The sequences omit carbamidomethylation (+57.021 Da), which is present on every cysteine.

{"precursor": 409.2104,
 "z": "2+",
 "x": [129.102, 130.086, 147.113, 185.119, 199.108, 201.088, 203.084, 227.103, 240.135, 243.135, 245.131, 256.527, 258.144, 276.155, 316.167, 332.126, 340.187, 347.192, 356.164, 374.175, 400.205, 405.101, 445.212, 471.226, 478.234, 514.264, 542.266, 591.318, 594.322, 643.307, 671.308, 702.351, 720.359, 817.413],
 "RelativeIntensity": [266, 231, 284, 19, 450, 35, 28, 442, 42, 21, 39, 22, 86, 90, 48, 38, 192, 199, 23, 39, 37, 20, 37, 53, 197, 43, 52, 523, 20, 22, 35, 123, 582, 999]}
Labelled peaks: 129.102 [y1-H2O], 130.086 [y1-NH3], 147.113 [y1], 199.108 [a2], 201.088 [internal AE], 203.084 [internal MA], 227.103 [b2], 243.135 [internal EL], 245.131 [internal LM], 258.144 [y2-H2O], 276.155 [y2], 316.167 [internal LMA], 332.126 [internal MAE], 340.187 [b3], 347.192 [y3], 356.164 [internal ELM-H2O], 374.175 [internal ELM], 400.205 [parent-H2O^2+], 445.212 [internal ELMA], 471.226 [b4], 478.234 [y4], 542.266 [b5], 591.318 [y5], 643.307 [a6], 671.308 [b6], 702.351 [y6-H2O], 720.359 [y6], 817.413 [parent]
Putative peptide: PELMAEK (0.99)
PTMs: none
Calculated mass: 816.4051 Da
Share of listed intensity explained: 97%
Measured neutral mass: 816.406 Da
Specificity: one end was not made by the enzyme

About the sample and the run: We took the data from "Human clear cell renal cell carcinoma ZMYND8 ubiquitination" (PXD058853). The sample originates from Homo sapiens. The sample: strain: HEK293T; material: cell lysate immunoprecipitate; genotype: overexpression of tagged ZMYND8, ubiquitin and SPOP. Proteolysis: trypsin. Tandem mass spectra were obtained on LTQ Orbitrap Elite. Charge deconvolution was applied to those fragments whose charge was readable.